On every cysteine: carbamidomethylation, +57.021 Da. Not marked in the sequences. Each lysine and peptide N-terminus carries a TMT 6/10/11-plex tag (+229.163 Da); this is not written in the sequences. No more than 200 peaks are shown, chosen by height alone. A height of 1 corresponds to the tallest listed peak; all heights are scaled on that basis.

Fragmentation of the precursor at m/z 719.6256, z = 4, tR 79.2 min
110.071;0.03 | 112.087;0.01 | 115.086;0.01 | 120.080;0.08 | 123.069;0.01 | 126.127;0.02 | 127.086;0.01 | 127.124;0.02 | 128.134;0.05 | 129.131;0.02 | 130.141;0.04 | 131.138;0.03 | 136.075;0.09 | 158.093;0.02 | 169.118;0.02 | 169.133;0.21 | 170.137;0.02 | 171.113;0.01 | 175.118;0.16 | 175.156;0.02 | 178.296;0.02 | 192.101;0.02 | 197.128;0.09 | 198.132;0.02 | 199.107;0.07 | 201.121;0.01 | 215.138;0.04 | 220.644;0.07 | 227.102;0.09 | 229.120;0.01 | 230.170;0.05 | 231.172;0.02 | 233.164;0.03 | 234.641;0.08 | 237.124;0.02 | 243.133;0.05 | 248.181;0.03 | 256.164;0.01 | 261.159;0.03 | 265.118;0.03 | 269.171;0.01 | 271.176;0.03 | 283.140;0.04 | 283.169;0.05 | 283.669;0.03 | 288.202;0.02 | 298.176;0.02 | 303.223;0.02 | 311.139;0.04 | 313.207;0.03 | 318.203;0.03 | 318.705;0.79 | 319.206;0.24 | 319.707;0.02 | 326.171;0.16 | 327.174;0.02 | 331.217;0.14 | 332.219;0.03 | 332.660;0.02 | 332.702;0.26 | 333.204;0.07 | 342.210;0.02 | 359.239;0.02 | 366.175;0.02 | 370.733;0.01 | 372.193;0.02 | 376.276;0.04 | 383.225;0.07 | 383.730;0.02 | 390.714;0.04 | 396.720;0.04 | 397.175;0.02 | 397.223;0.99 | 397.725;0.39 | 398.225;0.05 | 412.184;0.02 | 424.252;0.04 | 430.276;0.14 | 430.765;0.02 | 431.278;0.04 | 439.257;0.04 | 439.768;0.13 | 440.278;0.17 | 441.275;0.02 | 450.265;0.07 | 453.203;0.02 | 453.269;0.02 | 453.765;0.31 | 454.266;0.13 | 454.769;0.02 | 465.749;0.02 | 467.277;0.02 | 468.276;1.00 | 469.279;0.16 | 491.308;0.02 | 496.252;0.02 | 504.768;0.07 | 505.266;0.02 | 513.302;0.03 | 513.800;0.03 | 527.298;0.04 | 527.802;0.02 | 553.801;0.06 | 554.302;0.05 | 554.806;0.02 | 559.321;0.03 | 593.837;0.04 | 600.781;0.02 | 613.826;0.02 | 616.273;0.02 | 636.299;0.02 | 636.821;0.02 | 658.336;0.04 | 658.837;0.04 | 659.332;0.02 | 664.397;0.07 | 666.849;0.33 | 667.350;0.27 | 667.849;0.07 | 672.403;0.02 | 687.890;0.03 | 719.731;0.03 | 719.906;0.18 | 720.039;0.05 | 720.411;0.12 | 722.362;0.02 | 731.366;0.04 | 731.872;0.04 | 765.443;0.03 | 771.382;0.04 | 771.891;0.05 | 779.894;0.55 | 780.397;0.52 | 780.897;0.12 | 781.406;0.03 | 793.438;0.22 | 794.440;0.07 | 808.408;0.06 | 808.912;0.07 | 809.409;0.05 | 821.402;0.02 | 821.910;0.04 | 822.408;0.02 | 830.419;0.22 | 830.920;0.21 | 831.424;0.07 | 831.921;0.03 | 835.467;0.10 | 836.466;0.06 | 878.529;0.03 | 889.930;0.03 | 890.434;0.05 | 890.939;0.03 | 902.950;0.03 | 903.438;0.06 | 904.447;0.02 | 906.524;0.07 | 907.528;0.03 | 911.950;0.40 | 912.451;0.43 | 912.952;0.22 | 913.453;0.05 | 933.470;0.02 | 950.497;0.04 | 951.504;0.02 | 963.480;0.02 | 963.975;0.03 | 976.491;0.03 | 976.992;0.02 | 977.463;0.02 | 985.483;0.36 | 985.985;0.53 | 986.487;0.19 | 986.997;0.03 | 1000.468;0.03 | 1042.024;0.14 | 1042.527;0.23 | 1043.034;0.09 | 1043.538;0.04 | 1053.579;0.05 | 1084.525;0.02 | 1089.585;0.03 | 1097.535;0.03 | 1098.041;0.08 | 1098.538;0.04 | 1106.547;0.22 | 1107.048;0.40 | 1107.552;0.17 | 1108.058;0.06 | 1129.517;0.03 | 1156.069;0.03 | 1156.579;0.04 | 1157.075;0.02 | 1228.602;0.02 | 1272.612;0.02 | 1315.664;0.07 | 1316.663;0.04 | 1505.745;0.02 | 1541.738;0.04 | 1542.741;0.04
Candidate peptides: {"THPVEIFYTPEPERDYLEAAIR": 0.99}
Modifications: only the fixed ones
Chemical formula: C129[13C]4H200N31[15N]O39
Calculated mass: 2874.4755 Da
Mass error: -0.8 ppm
Matched intensity: 79%
Cleavages seen: 20 of 21
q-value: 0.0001
Measured neutral mass: 2874.473 Da
Annotation:
* 110.071 = imm. H
* 112.087 = imm. R-NH3
* 120.080 = imm. F
* 126.127 = tag reporter
* 127.124 = tag reporter
* 128.134 = tag reporter
* 129.131 = tag reporter
* 130.141 = tag reporter
* 131.138 = tag reporter
* 136.075 = imm. Y
* 158.093 = y1-NH3
* 169.133 = internal PV-CO
* 170.137 = internal PV-CO 13C
* 171.113 = internal TP-CO
* 175.118 = y1
* 197.128 = internal PV
* 198.132 = internal PV 13C
* 199.107 = internal TP
* 201.121 = internal VE-CO
* 215.138 = internal EI-CO
* 227.102 = internal PE
* 229.120 = internal VE
* 230.170 = intact tag
* 231.172 = intact tag 13C
* 233.164 = internal IF-CO
* 234.641 = b2++
* 237.124 = internal YT-CO
* 243.133 = internal EI
* 256.164 = internal AAI
* 261.159 = internal IF
* 265.118 = internal YT
* 271.176 = y2-NH3
* 283.169 = b3++
* 283.669 = b3++ 13C
* 288.202 = y2
* 303.223 = a1
* 311.139 = internal FY
* 326.171 = internal PVE
* 327.174 = internal PVE 13C
* 331.217 = b1
* 332.219 = b1 13C
* 332.702 = b4++
* 333.204 = b4++ 13C
* 342.210 = y3-NH3
* 359.239 = y3
* 397.223 = b5++
* 397.725 = b5++ 13C
* 398.225 = b5++ 13C2
* 412.184 = internal FYT
* 430.276 = y4
* 431.278 = y4 13C
* 439.257 = internal PVEI
* 440.278 = a2
* 450.265 = b2-H2O
* 453.765 = b6++
* 454.266 = b6++ 13C
* 454.769 = b6++ 13C2
* 468.276 = b2
* 469.279 = b2 13C
* 527.298 = b7++
* 527.802 = b7++ 13C
* 553.801 = y9++
* 554.302 = y9++ 13C
* 554.806 = y9++ 13C2
* 559.321 = y5
* 658.336 = y11-NH3++
* 658.837 = y11-NH3++ 13C
* 664.397 = b4
* 666.849 = y11++
* 667.350 = y11++ 13C
* 667.849 = y11++ 13C2
* 672.403 = y6
* 722.362 = y12-H2O++
* 731.366 = y12++
* 731.872 = y12++ 13C
* 765.443 = a5
* 771.382 = y13-NH3++
* 771.891 = y13-NH3++ 13C
* 779.894 = y13++
* 780.397 = y13++ 13C
* 780.897 = y13++ 13C2
* 793.438 = b5
* 794.440 = b5 13C
* 821.910 = y14-NH3++
* 822.408 = y14-NH3++ 13C
* 830.419 = y14++
* 830.920 = y14++ 13C
* 831.424 = y14++ 13C2
* 831.921 = y14++ 13C3
* 835.467 = y7
* 836.466 = y7 13C
* 878.529 = a6
* 902.950 = y15-H2O++
* 903.438 = y15-NH3++
* 906.524 = b6
* 907.528 = b6 13C
* 911.950 = y15++
* 912.451 = y15++ 13C
* 912.952 = y15++ 13C2
* 913.453 = y15++ 13C3
* 933.470 = y8-NH3
* 950.497 = y8
* 951.504 = y8 13C
* 985.483 = y16++
* 985.985 = y16++ 13C
* 986.487 = y16++ 13C2
* 986.997 = y16++ 13C3
* 1042.024 = y17++
* 1042.527 = y17++ 13C
* 1043.034 = y17++ 13C2
* 1043.538 = y17++ 13C3
* 1097.535 = y18-H2O++
* 1098.041 = y18-NH3++
* 1098.538 = y18-NH3++ 13C
* 1106.547 = y18++
* 1107.048 = y18++ 13C
* 1107.552 = y18++ 13C2
* 1108.058 = y18++ 13C3
* 1315.664 = y11-NH3
* 1316.663 = y11-NH3 13C

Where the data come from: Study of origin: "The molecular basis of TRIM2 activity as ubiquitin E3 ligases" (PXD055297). Species in the dataset: Homo sapiens and Mus musculus. The study identifies ubiquitination substrates of the E3 ligase TRIM2 with ubiquitin-specific proximity labelling and TMT proteomics in transfected HEK293-T cells, maps TMEM106B ubiquitination sites and interactors, and profiles the full proteome of wild type versus TRIM2/TRIM3 double knockout mouse stem cell-derived neurons. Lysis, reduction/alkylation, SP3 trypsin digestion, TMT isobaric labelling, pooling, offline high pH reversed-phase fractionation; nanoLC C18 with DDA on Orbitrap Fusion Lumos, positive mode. Proteolysis: trypsin. Peptides were fragmented with HCD.